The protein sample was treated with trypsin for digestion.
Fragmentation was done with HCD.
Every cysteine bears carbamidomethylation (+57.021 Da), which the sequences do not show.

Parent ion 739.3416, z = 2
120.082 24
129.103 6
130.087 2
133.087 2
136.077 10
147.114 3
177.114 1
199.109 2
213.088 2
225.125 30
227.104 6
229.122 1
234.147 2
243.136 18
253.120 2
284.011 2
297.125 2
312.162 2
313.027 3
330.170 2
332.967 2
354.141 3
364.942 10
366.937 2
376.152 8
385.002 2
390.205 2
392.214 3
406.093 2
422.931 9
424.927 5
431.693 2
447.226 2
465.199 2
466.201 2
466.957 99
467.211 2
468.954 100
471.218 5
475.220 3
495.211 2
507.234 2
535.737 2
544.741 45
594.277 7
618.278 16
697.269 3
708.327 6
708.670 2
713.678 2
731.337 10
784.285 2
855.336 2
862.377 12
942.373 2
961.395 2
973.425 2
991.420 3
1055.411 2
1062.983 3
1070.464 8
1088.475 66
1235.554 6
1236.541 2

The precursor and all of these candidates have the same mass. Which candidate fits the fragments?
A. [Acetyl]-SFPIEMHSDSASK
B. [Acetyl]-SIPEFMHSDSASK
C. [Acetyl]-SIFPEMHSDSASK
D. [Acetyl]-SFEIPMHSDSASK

Chosen: C ([Acetyl]-SIFPEMHSDSASK). b and y ions with a match: 9 for A, 11 for B, 14 for C and 8 for D.

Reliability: 99%
Peak assignments: {"120.08": "imm F", "129.10": "y1-H2O", "130.09": "y1-NH3", "147.11": "y1", "199.11": "int PE-CO", "225.13": "b2-H2O", "227.10": "int PE", "234.15": "y2", "243.14": "b2", "390.21": "b3", "392.21": "y4", "431.69": "y8²⁺", "535.74": "y10-H2O²⁺", "544.74": "y10²⁺", "594.28": "y6", "618.28": "y11²⁺", "697.27": "int PEMHSD", "731.34": "y7", "862.38": "y8", "991.42": "y9", "1070.46": "y10-H2O", "1088.48": "y10", "1235.55": "y11"}